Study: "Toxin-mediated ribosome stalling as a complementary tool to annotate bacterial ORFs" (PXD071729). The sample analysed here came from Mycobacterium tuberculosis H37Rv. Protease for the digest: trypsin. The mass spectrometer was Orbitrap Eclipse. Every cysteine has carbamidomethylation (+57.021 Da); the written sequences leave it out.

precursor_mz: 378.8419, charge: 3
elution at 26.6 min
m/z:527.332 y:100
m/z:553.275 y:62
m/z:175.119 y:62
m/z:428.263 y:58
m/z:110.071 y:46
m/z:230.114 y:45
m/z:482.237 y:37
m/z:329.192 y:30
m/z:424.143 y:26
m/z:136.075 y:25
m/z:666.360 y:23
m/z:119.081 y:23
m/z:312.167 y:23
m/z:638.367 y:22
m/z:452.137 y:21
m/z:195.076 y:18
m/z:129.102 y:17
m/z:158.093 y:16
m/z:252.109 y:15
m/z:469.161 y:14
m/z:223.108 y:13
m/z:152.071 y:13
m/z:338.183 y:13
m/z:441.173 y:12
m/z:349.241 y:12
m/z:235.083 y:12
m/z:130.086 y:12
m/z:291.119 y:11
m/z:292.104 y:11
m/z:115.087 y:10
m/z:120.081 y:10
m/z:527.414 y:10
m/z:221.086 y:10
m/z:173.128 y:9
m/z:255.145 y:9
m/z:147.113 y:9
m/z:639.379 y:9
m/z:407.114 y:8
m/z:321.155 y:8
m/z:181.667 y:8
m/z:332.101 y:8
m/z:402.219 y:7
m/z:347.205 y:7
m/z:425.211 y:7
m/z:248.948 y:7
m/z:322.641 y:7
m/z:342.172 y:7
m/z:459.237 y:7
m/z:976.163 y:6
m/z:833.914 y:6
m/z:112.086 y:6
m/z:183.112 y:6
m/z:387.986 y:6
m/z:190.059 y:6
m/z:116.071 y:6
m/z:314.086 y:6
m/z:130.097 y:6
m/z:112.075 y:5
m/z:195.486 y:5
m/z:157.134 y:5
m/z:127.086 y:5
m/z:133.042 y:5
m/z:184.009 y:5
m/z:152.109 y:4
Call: CGNHLAGSYR, confident, 99%
Elemental formula: C46H71N17O15S | Mass error: +0.2 ppm | Matched intensity: 37% | Bond coverage: 8 of 9 | Neutral mass: 1133.504 Da | Residues the ladder does not order: C1-G2
Peaks accounted for: 553.275 [y5]; 175.119 [y1]; 110.071 [immonium H]; 482.237 [y4]; 136.075 [immonium Y]; 666.360 [y6]; 452.137 [b4-NH3]; 158.093 [y1-NH3]; 469.161 [b4]; 338.183 [y2]; 235.083 [b4++]; 321.155 [y2-NH3]; 332.101 [b3]; 402.219 [y7++]; 425.211 [y3]; 459.237 [y8++]; 112.086 [immonium R-NH3]; 314.086 [b3-H2O]; 133.042 [a1]